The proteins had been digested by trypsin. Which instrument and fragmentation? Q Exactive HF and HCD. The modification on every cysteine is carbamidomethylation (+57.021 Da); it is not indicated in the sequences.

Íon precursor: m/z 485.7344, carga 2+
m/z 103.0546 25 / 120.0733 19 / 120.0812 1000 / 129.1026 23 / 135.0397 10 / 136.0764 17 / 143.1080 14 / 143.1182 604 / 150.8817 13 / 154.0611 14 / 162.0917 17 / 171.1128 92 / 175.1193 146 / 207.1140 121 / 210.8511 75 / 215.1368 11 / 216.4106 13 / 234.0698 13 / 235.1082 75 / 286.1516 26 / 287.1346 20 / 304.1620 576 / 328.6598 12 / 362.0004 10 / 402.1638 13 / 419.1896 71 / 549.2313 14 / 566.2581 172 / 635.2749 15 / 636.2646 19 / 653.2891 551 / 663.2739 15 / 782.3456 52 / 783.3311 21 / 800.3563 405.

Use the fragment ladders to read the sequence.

The precursor ion (m/z 485.7344, charge 2+) has a neutral mass of 969.454 Da.

The y ions, taken from the C-terminus, build up from water plus a proton (19.018):
y1 175.1193: +156.1015 = R
y2 304.1620: +129.0427 = E
y3 419.1896: +115.0276 = D
y4 566.2581: +147.0685 = F
y5 653.2891: +87.0310 = S
y6 800.3563: +147.0672 = F
Remainder from the last y ion to MH+: 170.11 = a mass that would fit A + V, or G + L/I

Combined: [170.11 Da]FSFDER. These steps give only the mass of each gap.

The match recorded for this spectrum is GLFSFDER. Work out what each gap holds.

170.11 = GL (calculated 170.106)
The whole peptide comes to 969.456 Da, against 969.454 measured.

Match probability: 99%
Matched peaks:
ion	m/z
imm(F)	120.0812
a2	143.1182
b2	171.1128
y1	175.1193
internal FS-CO	207.1140
internal FS	235.1082
y2-H2O	286.1516
y2-NH3	287.1346
y2	304.1620
y3-NH3	402.1638
y3	419.1896
y4-NH3	549.2313
y4	566.2581
y5-H2O	635.2749
y5-NH3	636.2646
y5	653.2891
y6-H2O	782.3456
y6-NH3	783.3311
y6	800.3563